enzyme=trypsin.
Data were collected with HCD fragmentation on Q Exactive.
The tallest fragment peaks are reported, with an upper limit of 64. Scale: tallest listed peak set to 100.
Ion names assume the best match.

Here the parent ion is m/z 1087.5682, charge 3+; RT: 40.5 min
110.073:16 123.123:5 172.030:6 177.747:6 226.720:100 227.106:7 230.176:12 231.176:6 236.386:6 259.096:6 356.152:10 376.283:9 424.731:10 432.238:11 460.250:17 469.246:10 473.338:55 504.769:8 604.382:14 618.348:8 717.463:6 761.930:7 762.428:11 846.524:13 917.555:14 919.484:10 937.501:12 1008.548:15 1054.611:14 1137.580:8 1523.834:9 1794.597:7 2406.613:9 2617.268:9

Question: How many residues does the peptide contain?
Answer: Its length is 25 residues.

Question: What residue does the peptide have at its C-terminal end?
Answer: K, lysine.

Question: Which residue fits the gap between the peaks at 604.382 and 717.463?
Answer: The distance between the peaks is 113.081, which fits the residue mass of leucine or isoleucine (L/I), 113.084.

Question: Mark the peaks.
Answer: y1+ +K[TMT6plex] (376.28) | y2+ +P (473.34) | y3+ +M (604.38) | y4+ +L (717.46) | y5+ +E (846.52) | y6+ +A (917.56) | y7+ +H (1054.61) | y11++ (761.93) | b2+ +[TMT6plex]-SD (432.24) | b4+ +VS (618.35) | b7+ +FTA (937.50) | b8+ +A (1008.55) | b9+ +E (1137.58) | b7-H2O+ (919.48) | int PE (227.11) | int EE (259.10) | int PEE (356.15) | int LPEE (469.25) | immonium H (110.07) | intact tag (230.18) | y11++ iso1 (762.43)

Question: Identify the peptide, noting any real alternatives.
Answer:
- [TMT6plex]-SDVSFTAAEEEETLPEELHAELMPK[TMT6plex] - confident, 99%